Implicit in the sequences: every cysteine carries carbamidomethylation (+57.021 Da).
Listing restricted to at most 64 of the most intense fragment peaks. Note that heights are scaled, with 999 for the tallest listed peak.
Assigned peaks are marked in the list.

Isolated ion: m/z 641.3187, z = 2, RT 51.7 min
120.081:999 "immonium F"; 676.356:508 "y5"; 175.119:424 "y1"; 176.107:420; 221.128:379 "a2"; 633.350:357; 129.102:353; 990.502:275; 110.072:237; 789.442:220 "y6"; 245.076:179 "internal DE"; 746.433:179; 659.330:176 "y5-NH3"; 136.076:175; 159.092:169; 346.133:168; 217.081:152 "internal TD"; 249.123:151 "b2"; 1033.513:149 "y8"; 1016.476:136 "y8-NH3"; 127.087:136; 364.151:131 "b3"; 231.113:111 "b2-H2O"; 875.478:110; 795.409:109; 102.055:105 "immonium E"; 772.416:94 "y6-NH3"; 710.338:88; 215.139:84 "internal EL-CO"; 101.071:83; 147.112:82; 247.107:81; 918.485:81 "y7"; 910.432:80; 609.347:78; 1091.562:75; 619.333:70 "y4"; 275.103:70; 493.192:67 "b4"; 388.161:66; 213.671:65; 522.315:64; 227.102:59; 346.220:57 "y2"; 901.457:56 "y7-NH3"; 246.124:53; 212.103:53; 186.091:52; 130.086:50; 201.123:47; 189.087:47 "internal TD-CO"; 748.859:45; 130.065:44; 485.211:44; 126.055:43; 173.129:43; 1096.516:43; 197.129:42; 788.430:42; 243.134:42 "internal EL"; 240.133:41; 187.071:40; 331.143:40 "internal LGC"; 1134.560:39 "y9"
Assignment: FTDELGCIK(+43.01)R (confidence 90%)
PTMs: carbamylation on K9 | Formula: C54H88N16O18S | Calculated monoisotopic mass: 1280.6183 Da | Intensity explained: 51% | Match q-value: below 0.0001 | Source protein: Uncharacterized protein (DPMN_143675, A0A9D4GE57) | Protein's organism: Dreissena polymorpha | Precursor neutral mass: 1280.623 Da

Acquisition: Sample: Dreissena polymorpha. Enzymatic digestion was performed using trypsin. The spectra were recorded on Q Exactive HF.